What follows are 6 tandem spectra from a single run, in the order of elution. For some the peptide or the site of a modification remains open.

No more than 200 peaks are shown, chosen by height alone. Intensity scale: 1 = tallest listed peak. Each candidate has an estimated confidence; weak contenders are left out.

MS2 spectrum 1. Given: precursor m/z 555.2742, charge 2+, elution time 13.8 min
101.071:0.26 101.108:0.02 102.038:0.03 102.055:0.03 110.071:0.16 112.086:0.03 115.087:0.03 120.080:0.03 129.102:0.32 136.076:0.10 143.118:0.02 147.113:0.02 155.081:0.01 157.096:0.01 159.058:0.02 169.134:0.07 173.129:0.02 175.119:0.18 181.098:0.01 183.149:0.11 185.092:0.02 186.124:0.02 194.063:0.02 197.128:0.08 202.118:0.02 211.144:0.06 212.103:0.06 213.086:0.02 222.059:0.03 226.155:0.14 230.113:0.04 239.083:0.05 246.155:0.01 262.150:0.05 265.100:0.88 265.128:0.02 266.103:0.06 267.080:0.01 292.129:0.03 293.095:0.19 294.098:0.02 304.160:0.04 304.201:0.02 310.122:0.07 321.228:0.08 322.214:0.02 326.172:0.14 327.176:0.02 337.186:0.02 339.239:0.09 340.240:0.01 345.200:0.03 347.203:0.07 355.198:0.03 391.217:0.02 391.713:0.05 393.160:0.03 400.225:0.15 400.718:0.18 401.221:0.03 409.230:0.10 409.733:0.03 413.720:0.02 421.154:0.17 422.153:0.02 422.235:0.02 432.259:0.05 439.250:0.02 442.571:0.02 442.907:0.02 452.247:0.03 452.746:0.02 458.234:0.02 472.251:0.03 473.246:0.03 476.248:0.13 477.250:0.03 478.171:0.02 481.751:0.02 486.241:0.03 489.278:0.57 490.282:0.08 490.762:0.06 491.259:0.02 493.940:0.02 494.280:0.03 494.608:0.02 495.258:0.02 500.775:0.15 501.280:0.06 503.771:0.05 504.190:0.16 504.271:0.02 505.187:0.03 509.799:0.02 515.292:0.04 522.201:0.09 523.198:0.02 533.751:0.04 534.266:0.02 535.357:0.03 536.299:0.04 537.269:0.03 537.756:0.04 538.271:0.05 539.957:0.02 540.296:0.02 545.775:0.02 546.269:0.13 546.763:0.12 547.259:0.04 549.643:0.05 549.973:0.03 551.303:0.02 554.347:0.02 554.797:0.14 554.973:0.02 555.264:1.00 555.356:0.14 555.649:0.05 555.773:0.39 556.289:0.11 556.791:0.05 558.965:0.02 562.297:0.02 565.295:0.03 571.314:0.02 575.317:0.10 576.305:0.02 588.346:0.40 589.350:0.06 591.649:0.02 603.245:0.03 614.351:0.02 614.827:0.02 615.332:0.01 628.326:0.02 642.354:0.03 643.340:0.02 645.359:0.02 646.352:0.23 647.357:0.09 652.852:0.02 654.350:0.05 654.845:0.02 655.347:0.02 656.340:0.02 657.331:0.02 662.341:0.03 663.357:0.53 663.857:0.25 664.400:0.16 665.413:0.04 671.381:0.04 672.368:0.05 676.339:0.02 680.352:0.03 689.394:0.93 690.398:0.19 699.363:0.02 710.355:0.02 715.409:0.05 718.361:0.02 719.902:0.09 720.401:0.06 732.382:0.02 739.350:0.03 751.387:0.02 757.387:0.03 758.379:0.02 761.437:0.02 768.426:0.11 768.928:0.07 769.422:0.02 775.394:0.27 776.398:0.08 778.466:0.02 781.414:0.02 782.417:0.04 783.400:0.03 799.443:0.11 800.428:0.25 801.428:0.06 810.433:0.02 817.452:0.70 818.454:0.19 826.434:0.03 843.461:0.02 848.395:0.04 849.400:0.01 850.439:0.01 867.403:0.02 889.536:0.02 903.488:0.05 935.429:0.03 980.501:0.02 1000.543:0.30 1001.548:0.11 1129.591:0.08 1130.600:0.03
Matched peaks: y1 = 175.119, y2 = 304.160, y3 = 432.259, y4 = 489.278, y5 = 588.346, y6 = 689.394, y6++ = 345.200, y7 = 817.452, y7++ = 409.230, y8++ = 490.762, b2 = 293.095, b3 = 421.154, b4 = 522.201, b8 = 935.429, y4-NH3 = 472.251, y5-NH3 = 571.314, y6-H2O = 671.381, y6-NH3 = 672.368, y7-H2O = 799.443, y7-NH3 = 800.428, y7-H2O++ = 400.225, y7-NH3++ = 400.718, y8-H2O++ = 481.751, b4-H2O = 504.190, a1 = 102.038, a2 = 265.100, a3 = 393.160, precursor-H2O++ = 546.269, precursor-NH3++ = 546.763, int VG-CO = 129.102, int VG = 157.096, int GK = 186.124, int QT-CO = 202.118, int QT-H2O = 212.103, int QT = 230.113, int YQ = 292.129, imm(Q) = 101.071, imm(K) = 101.108, imm(E) = 102.055, imm(R-NH3) = 112.086, imm(Y) = 136.076, a2 M+1 = 266.103, b2 M+1 = 294.098, y7-NH3++ M+1 = 401.221, y7++ M+1 = 409.733, b3 M+1 = 422.153, y4 M+1 = 490.282, y8++ M+1 = 491.259, y5 M+1 = 589.350, y6 M+1 = 690.398, y7-NH3 M+1 = 801.428, y7 M+1 = 818.454
Interpretation: [Delta:H(2)C(2)]-CYQTVGKER
Conf.: 85%

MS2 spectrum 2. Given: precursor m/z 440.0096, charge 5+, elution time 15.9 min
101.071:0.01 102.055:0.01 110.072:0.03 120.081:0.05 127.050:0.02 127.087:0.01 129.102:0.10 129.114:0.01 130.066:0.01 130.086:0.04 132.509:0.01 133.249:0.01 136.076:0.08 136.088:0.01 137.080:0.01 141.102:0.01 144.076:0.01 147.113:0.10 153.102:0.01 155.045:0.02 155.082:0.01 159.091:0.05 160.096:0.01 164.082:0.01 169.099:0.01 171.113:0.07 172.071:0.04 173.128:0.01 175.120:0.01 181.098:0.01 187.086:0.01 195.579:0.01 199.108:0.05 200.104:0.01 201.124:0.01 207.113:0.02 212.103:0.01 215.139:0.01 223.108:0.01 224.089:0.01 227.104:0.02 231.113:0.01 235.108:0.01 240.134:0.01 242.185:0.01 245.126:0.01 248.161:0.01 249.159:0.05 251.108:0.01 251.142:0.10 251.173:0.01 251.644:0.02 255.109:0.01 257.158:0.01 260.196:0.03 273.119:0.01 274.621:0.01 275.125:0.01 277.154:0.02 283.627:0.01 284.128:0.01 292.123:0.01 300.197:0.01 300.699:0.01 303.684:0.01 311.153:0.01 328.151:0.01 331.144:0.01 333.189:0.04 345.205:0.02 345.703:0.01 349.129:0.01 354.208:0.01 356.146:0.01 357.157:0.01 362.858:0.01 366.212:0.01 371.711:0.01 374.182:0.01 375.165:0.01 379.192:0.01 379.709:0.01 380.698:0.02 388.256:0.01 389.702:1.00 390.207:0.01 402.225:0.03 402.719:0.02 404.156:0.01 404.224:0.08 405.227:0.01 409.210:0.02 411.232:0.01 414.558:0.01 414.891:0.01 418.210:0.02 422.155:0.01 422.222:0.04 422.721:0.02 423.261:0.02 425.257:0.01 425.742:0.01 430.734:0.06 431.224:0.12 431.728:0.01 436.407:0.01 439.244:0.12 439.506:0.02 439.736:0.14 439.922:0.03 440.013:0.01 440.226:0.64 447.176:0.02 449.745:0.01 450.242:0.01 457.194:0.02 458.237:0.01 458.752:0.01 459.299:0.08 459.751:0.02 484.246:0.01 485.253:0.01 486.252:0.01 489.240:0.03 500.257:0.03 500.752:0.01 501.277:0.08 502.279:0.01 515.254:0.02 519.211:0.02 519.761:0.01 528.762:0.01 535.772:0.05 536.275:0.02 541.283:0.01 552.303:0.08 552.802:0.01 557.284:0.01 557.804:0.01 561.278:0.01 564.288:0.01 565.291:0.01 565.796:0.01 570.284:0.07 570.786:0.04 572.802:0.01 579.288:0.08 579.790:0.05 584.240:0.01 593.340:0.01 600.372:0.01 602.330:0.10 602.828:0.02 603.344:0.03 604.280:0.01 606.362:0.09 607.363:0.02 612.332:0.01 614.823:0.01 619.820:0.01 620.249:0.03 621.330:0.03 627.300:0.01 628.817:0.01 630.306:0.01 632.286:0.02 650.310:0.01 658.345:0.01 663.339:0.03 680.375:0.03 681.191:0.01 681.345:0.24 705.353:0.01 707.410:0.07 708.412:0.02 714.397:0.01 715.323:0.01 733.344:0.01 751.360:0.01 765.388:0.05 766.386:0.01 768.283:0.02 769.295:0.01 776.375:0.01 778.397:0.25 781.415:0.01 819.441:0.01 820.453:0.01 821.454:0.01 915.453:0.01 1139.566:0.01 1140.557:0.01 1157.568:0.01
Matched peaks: y1 = 147.113, y2 = 248.161, y8 = 915.453, y8++ = 458.237, y10++ = 572.802, y11++ = 621.330, y11+++ = 414.558, y13+++ = 500.257, b2 = 275.125, b3++ = 195.579, b4 = 447.176, b4++ = 224.089, b6++ = 349.129, b7 = 768.283, y1-H2O = 129.102, y1-NH3 = 130.086, y10-NH3++ = 564.288, y11-H2O++ = 612.332, y12-H2O++ = 705.353, precursor-NH3^5 = 436.407, imm(H) = 110.072, imm(F) = 120.081, imm(W) = 159.091, imm(W) M+1 = 160.096, y11+++ M+1 = 414.891
Interpretation: HHDGFCAWPTKSTDHNITK picked at isotope +1
Conf.: 60%

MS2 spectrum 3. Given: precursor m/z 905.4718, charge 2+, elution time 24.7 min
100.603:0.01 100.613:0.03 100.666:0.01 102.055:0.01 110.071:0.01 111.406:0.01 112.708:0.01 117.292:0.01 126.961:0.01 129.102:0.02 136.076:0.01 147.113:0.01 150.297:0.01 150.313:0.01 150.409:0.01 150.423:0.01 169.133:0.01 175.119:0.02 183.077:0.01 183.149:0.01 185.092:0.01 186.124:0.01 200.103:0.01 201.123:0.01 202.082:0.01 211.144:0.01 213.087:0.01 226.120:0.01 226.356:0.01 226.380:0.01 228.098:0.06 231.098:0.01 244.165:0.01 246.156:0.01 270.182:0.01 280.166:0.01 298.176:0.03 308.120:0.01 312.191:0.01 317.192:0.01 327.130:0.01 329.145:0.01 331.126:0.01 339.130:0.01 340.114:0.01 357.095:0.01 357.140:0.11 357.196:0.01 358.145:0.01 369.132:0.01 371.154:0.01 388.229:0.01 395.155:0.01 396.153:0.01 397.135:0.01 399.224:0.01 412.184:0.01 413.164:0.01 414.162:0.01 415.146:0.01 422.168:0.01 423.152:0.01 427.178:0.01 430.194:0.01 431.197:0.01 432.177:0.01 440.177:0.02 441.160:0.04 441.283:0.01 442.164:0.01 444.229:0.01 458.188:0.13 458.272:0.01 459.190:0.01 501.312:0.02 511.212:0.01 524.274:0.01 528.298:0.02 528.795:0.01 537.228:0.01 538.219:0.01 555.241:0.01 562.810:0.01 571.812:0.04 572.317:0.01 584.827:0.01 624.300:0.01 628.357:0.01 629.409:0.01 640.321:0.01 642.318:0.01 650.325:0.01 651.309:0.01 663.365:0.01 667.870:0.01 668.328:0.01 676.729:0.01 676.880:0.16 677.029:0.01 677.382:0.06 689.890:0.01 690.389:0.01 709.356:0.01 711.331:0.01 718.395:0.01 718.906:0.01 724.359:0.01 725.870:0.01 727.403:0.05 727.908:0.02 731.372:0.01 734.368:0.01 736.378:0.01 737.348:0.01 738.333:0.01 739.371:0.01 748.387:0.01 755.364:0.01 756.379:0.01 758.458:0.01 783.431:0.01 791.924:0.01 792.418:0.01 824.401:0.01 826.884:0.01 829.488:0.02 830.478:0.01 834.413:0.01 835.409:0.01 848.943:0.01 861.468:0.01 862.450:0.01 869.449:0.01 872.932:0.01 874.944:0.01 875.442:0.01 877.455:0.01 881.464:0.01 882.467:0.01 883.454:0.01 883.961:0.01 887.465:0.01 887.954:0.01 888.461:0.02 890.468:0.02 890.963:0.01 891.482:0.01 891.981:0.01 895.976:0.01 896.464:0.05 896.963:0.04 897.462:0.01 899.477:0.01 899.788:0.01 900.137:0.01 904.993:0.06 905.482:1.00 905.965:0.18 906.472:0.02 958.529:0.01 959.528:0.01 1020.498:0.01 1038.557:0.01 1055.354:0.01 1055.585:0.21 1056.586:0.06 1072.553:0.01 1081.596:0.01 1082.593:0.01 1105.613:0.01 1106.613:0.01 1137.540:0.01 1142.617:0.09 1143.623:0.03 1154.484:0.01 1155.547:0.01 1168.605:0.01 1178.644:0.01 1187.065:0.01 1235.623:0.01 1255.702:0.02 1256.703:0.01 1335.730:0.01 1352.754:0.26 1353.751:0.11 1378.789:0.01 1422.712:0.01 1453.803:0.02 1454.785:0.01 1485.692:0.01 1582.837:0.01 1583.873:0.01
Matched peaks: y1 = 175.119, y2 = 246.156, y3 = 317.192, y4 = 388.229, y5 = 501.312, y6 = 629.409, y7 = 758.458, y8 = 829.488, y9 = 958.529, y10 = 1055.585, y10++ = 528.298, y11 = 1142.617, y11++ = 571.812, y12 = 1255.702, y12++ = 628.357, y13 = 1352.754, y13++ = 676.880, y14 = 1453.803, y14++ = 727.403, y15 = 1582.837, y15++ = 791.924, y16++ = 848.943, b2 = 228.098, b3 = 357.140, b4 = 458.188, b5 = 555.241, b6 = 668.328, b7 = 755.364, b13 = 1422.712, y10-NH3 = 1038.557, y11-H2O++ = 562.810, y13-NH3 = 1335.730, y13-H2O++ = 667.870, y14-H2O++ = 718.395, b3-H2O = 339.130, b3-NH3 = 340.114, b4-H2O = 440.177, b4-NH3 = 441.160, b5-H2O = 537.228, b5-NH3 = 538.219, b7-H2O = 737.348, b7-NH3 = 738.333, a2 = 200.103, a3 = 329.145, a4 = 430.194, precursor-H2O++ = 896.464, int PL-CO = 183.149, int SP = 185.092, int LS = 201.123, int PL = 211.144, int ET-H2O = 213.087, int ET = 231.098, int PLS-H2O = 280.166, int PLS = 298.176, int TPL = 312.191, int TPLS = 399.224, int PLSPE = 524.274, imm(E) = 102.055, b3 M+1 = 358.145, a4 M+1 = 431.197, b4-NH3 M+1 = 442.164, b4 M+1 = 459.190, y10++ M+1 = 528.795, y11++ M+1 = 572.317, y13++ M+1 = 677.382, y14++ M+1 = 727.908, precursor-H2O++ M+1 = 896.963, precursor-H2O++ M+2 = 897.462, y9 M+1 = 959.528, y10 M+1 = 1056.586, y11 M+1 = 1143.623, y12 M+1 = 1256.703, y13 M+1 = 1353.751
Interpretation: [Delta:H(2)C(2)]-SNETPLSPEAEKLAAAR
Conf.: 85%

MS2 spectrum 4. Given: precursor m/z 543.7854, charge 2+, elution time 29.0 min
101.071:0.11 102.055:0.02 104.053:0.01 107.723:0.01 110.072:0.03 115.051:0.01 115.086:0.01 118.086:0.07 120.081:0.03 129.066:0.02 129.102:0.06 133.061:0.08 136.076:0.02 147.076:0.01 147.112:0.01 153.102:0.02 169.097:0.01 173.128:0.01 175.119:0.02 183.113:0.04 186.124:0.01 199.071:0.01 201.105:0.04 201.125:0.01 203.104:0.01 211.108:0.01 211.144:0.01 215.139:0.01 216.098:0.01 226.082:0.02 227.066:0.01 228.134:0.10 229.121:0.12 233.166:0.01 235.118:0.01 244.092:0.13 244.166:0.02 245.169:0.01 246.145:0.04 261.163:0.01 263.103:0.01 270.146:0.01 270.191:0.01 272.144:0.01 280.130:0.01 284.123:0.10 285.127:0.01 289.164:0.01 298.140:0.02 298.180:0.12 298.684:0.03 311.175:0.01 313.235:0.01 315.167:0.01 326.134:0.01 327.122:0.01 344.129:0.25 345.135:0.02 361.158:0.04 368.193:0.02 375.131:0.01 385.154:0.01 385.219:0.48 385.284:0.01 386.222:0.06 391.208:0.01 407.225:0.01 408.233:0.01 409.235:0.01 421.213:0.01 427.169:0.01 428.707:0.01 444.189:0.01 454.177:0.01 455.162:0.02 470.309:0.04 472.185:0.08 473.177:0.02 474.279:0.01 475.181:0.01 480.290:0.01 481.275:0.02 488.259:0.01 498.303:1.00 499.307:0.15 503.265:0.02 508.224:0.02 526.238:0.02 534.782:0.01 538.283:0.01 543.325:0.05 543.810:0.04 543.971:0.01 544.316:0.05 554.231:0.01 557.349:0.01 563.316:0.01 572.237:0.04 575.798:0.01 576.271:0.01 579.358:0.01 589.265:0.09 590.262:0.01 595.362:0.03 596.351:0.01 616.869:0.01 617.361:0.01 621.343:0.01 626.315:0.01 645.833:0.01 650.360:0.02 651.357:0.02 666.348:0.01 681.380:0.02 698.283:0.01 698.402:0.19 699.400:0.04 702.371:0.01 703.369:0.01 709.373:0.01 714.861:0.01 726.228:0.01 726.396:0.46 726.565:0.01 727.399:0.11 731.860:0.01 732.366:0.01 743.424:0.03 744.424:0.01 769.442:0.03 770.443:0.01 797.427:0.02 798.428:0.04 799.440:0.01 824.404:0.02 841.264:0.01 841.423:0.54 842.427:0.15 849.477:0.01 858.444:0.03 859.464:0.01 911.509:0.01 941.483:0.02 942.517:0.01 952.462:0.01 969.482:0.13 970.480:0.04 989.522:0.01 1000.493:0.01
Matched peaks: y1 = 118.086, y2 = 246.145, y5 = 589.265, b2 = 270.191, b3 = 385.219, b4 = 498.303, b5 = 595.362, b5++ = 298.180, b6 = 726.396, b7 = 841.423, b7++ = 421.213, b8 = 969.482, y2-H2O = 228.134, y2-NH3 = 229.121, y4-NH3 = 475.181, y5-NH3 = 572.237, b3-NH3 = 368.193, b4-H2O = 480.290, b4-NH3 = 481.275, b6-NH3 = 709.373, b7-NH3 = 824.404, b8-NH3 = 952.462, a4 = 470.309, a6 = 698.402, a8 = 941.483, precursor-H2O++ = 534.782, int IP = 211.144, int DQ-CO = 216.098, int DQ = 244.092, int PMD = 344.129, int MDQ = 375.131, int PMDQ = 472.185, imm(Q) = 101.071, imm(M) = 104.053, b5++ M+1 = 298.684, int PMD M+1 = 345.135, b3 M+1 = 386.222, b4 M+1 = 499.307, a6 M+1 = 699.400, b6 M+1 = 727.399, b7 M+1 = 842.427, b8 M+1 = 970.480
Interpretation: RLDIPMDQV
Conf.: 99%

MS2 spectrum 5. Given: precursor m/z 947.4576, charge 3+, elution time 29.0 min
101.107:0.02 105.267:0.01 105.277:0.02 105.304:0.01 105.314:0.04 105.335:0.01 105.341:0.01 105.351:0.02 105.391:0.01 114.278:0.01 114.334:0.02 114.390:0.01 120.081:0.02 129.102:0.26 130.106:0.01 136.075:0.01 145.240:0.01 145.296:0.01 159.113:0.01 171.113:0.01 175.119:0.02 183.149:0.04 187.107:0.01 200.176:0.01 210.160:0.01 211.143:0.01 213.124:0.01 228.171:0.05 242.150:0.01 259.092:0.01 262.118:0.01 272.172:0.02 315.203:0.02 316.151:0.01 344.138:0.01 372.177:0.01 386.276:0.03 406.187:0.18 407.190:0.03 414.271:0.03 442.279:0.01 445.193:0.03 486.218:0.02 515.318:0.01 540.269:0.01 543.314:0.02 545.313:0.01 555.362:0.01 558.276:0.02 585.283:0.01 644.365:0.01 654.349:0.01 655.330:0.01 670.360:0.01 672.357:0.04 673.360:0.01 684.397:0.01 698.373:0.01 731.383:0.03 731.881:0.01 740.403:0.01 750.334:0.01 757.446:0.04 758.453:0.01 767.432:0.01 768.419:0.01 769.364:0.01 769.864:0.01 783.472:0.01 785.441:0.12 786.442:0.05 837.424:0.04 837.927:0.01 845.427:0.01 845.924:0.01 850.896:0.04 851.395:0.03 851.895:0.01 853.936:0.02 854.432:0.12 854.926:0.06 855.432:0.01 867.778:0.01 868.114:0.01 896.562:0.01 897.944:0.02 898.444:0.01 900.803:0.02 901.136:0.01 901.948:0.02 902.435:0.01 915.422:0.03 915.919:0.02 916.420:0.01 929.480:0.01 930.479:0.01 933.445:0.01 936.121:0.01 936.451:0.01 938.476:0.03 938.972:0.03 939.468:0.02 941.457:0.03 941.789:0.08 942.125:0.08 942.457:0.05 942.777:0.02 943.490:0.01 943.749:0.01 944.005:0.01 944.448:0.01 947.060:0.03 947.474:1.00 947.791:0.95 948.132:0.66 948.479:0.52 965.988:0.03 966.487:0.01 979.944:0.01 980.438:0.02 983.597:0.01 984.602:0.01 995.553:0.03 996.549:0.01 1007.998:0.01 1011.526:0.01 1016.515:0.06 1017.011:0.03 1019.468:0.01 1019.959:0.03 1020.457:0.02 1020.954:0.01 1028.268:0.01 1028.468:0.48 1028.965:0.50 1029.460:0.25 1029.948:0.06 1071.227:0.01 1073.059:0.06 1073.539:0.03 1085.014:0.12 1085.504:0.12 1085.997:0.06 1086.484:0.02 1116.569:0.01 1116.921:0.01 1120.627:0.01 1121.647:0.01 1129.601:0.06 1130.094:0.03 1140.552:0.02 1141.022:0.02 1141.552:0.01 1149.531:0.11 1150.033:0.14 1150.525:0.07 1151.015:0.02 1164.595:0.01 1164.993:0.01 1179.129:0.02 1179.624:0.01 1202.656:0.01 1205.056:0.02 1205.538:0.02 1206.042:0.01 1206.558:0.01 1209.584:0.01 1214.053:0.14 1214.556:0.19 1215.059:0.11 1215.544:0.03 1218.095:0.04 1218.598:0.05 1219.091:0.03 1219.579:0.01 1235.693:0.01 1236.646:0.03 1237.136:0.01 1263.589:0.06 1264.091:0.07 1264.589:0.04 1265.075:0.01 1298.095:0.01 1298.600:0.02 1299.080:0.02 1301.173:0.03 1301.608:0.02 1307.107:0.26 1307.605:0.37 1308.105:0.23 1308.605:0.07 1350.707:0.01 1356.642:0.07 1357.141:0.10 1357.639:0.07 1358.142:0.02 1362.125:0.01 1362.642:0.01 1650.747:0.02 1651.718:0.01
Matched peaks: y1 = 175.119, y3 = 406.187, y14++ = 769.364, y15++ = 850.896, y16++ = 915.422, y17++ = 979.944, y18++ = 1028.468, y19++ = 1085.014, y20++ = 1149.531, y21++ = 1214.053, y22++ = 1263.589, y23++ = 1307.107, y24++ = 1356.642, b2 = 228.171, b3 = 315.203, b4 = 414.271, b5 = 543.314, b6 = 672.357, b7 = 785.441, b9 = 1011.526, b22++ = 1218.095, y8-NH3 = 944.448, y18-H2O++ = 1019.468, y18-NH3++ = 1019.959, y20-NH3++ = 1141.022, y21-H2O++ = 1205.056, y21-NH3++ = 1205.538, y23-H2O++ = 1298.095, b2-H2O = 210.160, b2-NH3 = 211.143, b6-H2O = 654.349, b6-NH3 = 655.330, b7-H2O = 767.432, b7-NH3 = 768.419, b22-NH3++ = 1209.584, a1 = 101.107, a2 = 200.176, a4 = 386.276, a5 = 515.318, a6 = 644.365, a7 = 757.446, precursor-H2O+++ = 941.457, precursor-NH3+++ = 941.789, int VS-CO = 159.113, int LG = 171.113, int VS = 187.107, int EE = 259.092, int SVE = 316.151, int EEL = 372.177, int SVEE = 445.193, imm(Y) = 136.075, y3 M+1 = 407.190, b6 M+1 = 673.360, a7 M+1 = 758.453, y14++ M+1 = 769.864, b7 M+1 = 786.442, y15++ M+1 = 851.395, y15++ M+2 = 851.895, y16++ M+1 = 915.919, y16++ M+2 = 916.420, precursor-NH3+++ M+1 = 942.125, precursor-NH3+++ M+2 = 942.457, y17++ M+1 = 980.438, y18-NH3++ M+1 = 1020.457, y18-NH3++ M+2 = 1020.954, y18++ M+1 = 1028.965, y18++ M+2 = 1029.460, y20++ M+1 = 1150.033, y20++ M+2 = 1150.525, y21-NH3++ M+1 = 1206.042, y21++ M+1 = 1214.556, y21++ M+2 = 1215.059, b22++ M+1 = 1218.598, b22++ M+2 = 1219.091, y22++ M+1 = 1264.091, y22++ M+2 = 1264.589, y23-H2O++ M+1 = 1298.600, y23++ M+1 = 1307.605, y23++ M+2 = 1308.105, y23++ M+3 = 1308.605, y24++ M+1 = 1357.141, y24++ M+2 = 1357.639, y24++ M+3 = 1358.142
Interpretation: KVSVEELPEEYSGSMTLGRNLDGC[Propionamide]R
Conf.: 75%

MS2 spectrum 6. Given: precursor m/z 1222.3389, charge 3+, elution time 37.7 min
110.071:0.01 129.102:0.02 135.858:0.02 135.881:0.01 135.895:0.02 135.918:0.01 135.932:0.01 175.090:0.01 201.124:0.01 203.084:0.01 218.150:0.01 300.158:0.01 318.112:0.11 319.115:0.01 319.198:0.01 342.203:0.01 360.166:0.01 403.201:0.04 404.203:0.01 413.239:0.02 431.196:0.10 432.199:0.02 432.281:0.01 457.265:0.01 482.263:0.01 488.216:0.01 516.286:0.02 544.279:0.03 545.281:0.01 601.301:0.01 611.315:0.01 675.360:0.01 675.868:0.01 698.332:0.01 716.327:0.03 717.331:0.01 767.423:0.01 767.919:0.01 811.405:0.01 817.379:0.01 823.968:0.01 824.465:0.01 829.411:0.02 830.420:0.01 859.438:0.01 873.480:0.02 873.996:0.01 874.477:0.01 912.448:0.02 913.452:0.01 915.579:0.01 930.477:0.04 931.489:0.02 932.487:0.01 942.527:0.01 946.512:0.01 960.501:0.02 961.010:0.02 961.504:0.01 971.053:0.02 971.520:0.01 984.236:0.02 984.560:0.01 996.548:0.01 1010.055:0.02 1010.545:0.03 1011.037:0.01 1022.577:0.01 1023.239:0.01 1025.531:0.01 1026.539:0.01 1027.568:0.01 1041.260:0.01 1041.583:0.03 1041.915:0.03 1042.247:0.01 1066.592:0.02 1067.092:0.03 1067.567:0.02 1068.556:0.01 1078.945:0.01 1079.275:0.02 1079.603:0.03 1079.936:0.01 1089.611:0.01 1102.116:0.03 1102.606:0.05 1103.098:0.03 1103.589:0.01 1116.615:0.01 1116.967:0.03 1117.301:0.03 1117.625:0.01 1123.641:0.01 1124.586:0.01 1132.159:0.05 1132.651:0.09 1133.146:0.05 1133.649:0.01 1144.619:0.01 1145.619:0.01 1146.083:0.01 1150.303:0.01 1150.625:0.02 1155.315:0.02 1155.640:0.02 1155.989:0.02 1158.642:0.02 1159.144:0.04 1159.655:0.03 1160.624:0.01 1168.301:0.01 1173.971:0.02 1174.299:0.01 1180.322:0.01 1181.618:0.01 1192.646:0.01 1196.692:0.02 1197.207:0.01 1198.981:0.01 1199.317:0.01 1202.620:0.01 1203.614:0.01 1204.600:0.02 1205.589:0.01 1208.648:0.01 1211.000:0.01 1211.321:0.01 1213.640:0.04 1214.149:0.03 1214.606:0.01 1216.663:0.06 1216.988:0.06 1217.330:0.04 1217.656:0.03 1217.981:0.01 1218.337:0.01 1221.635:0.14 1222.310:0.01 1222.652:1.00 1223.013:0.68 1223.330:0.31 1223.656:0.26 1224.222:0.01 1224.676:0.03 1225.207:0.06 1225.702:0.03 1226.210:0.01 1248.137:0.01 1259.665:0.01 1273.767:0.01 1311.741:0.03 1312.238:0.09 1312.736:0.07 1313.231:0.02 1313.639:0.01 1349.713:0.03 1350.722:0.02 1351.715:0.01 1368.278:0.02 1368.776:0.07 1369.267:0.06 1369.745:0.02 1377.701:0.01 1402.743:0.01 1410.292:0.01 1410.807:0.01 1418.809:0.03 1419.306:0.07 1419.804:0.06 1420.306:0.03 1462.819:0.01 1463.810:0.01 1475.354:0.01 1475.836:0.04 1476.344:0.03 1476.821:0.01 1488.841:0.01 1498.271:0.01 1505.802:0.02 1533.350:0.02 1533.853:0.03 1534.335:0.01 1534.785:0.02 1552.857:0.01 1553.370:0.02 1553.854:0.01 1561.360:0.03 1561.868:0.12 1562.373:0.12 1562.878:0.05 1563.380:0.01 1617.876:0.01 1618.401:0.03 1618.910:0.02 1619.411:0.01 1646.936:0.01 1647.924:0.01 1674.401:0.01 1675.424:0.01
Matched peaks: y2 = 218.150, y3 = 319.198, y4 = 432.281, y8 = 873.480, y10 = 1067.567, y11 = 1124.586, y12++ = 611.315, y13 = 1349.713, y13++ = 675.360, y14 = 1462.819, y15++ = 767.423, y16 = 1646.936, y16++ = 823.968, y22++ = 1132.159, y25++ = 1311.741, y27++ = 1418.809, y28++ = 1475.354, y30++ = 1561.360, y31++ = 1617.876, b2 = 203.084, b3 = 318.112, b4 = 431.196, b5 = 544.279, b6 = 601.301, b7 = 716.327, b8 = 829.411, b9 = 930.477, b18++ = 960.501, b19++ = 1010.055, b20++ = 1066.592, b21++ = 1102.116, b22++ = 1158.642, b26++ = 1368.278, b30++ = 1552.857, y1-H2O = 129.102, y2-NH3 = 201.124, y12-H2O = 1203.614, y12-NH3 = 1204.600, y22-NH3++ = 1123.641, y27-NH3++ = 1410.292, b7-H2O = 698.332, b8-H2O = 811.405, b9-H2O = 912.448, b10-H2O = 1025.531, a2 = 175.090, a4 = 403.201, a5 = 516.286, precursor-NH3+++ = 1216.663, int DLI = 342.203, imm(H) = 110.071, b3 M+1 = 319.115, a4 M+1 = 404.203, b4 M+1 = 432.199, b5 M+1 = 545.281, y13++ M+1 = 675.868, b7 M+1 = 717.331, y15++ M+1 = 767.919, y16++ M+1 = 824.465, b8 M+1 = 830.420, y8 M+1 = 874.477, b9-H2O M+1 = 913.452, b9 M+1 = 931.489, b9 M+2 = 932.487, b18++ M+1 = 961.010, b18++ M+2 = 961.504, b10-H2O M+1 = 1026.539, b20++ M+1 = 1067.092, b22++ M+1 = 1159.144, b22++ M+2 = 1159.655, precursor-NH3+++ M+1 = 1216.988, precursor-NH3+++ M+2 = 1217.330, precursor-NH3+++ M+3 = 1217.656, y13 M+1 = 1350.722, y13 M+2 = 1351.715, y27++ M+1 = 1419.306, y27++ M+2 = 1419.804, y27++ M+3 = 1420.306, y14 M+1 = 1463.810, b30++ M+1 = 1553.370
Interpretation: AMDLIGDLTLC[Propionamide]GKPILGHVIAIKPGHGPNTELTAK
Conf.: 75%

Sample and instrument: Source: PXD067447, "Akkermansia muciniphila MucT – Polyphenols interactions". The sample was prepared from Akkermansia muciniphila ATCC BAA-835. Experimental condition: strain: MucT (ATCC BAA-835); material: cells; medium: basal medium; treatment: vehicle control; time: 21 h. Digestion enzyme: trypsin. Acquisition: HCD on Orbitrap Exploris 480.